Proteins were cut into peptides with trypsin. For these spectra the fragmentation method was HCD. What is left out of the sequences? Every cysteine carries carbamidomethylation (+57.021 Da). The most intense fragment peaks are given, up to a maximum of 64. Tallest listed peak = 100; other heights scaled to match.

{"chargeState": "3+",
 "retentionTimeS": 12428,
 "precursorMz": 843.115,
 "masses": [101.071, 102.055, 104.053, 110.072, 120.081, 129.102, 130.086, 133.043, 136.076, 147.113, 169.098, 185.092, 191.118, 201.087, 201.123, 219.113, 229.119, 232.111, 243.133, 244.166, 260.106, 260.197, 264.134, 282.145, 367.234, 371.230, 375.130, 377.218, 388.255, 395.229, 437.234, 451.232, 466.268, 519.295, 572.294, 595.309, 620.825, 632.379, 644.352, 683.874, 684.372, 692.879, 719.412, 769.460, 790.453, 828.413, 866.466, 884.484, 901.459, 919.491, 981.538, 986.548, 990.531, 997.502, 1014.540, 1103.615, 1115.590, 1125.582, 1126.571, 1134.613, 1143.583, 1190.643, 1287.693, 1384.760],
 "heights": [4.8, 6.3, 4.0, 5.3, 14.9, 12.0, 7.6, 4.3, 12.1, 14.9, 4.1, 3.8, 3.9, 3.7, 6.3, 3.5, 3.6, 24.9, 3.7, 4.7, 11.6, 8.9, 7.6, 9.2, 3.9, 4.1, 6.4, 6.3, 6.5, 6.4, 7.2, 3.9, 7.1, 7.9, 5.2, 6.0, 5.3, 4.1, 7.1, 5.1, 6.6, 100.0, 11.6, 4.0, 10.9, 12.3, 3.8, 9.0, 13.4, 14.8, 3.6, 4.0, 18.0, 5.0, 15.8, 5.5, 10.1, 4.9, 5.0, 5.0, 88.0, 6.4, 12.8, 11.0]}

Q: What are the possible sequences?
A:
1) CVDLSRGLLEPPSLAEASLMQLK (confidence 99%)

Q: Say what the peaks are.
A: 101.071 -> imm(Q), 102.055 -> imm(E), 104.053 -> imm(M), 129.102 -> y1-H2O, 130.086 -> y1-NH3, 133.043 -> a1, 147.113 -> y1, 185.092 -> int(PS), 201.087 -> int(AE), 201.123 -> int(LS), 229.119 -> int(DL), 232.111 -> a2, 243.133 -> int(LE), 260.106 -> b2, 260.197 -> y2, 264.134 -> int(PPS-H2O), 282.145 -> int(PPS), 371.230 -> y3-NH3, 375.130 -> b3, 388.255 -> y3, 395.229 -> int(PPSL), 451.232 -> b8++, 466.268 -> int(PPSLA), 519.295 -> y4, 572.294 -> b10++, 595.309 -> int(PPSLAE), 620.825 -> b11++, 632.379 -> y5, 644.352 -> y12++, 683.874 -> y13-H2O++, 684.372 -> y13-NH3++, 692.879 -> y13++, 719.412 -> y6, 790.453 -> y7, 901.459 -> b8, 919.491 -> y8, 986.548 -> a9, 990.531 -> y9, 1014.540 -> b9, 1103.615 -> y10, 1115.590 -> a10, 1125.582 -> b10-H2O, 1134.613 -> y21++, 1143.583 -> b10, 1190.643 -> y11, 1287.693 -> y12, 1384.760 -> y13

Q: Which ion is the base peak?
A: Peak m/z 692.879 -> y13++: the last 13 residues (PPSLAEASLMQLK), charge 2+.

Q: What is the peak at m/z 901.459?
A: You are looking at b8 at m/z 901.459, which corresponds to the first 8 residues (CVDLSRGL), charge 1+.

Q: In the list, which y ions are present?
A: y1, y2, y3, y4, y5, y6, y7, y8, y9, y10, y11, y12, y13 and y21.

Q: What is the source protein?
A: Hydroxyproline dehydrogenase (PRODH2, Q9UF12), residues 138 to 160.